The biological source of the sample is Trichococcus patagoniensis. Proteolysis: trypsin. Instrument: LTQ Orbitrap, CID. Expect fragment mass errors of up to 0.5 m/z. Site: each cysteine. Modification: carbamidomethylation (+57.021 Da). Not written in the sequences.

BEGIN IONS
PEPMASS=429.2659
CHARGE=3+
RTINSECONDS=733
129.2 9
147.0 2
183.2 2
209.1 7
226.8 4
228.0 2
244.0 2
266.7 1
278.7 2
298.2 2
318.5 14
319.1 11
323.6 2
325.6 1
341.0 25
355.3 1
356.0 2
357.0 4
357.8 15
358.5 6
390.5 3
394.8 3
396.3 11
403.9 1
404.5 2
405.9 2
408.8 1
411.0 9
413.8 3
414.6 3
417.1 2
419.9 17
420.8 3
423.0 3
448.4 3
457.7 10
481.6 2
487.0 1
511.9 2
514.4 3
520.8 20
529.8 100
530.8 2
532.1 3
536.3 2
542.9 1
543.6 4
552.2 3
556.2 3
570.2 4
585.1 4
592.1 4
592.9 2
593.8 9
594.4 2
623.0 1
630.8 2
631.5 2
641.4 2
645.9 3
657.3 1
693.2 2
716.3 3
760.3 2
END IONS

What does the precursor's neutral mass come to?
With 1.00728 as the proton mass, (m/z − 1.00728) × 3 = 1284.776 Da.

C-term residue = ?
Lysine (K).

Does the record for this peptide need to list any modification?
No.

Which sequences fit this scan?
VKGSPTALKVGTK 0.99

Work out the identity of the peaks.
y11(2+) 529.8
y11-H2O(2+) 520.8
y12(3+) 396.3
y9(2+) 457.7
y12(2+) 593.8
y5 532.1
y7 716.3
b6-H2O 552.2

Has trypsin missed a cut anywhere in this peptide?
2 left uncut: after K2 and K9.

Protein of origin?
Protein YjdM (C8U37_10578, A0A2T5IN39), residues 68 to 80.

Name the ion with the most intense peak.
m/z 529.8 is identified as y11(2+), representing the last 11 residues (GSPTALKVGTK), charge 2+.

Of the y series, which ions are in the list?
y5, y7, y9, y11 and y12.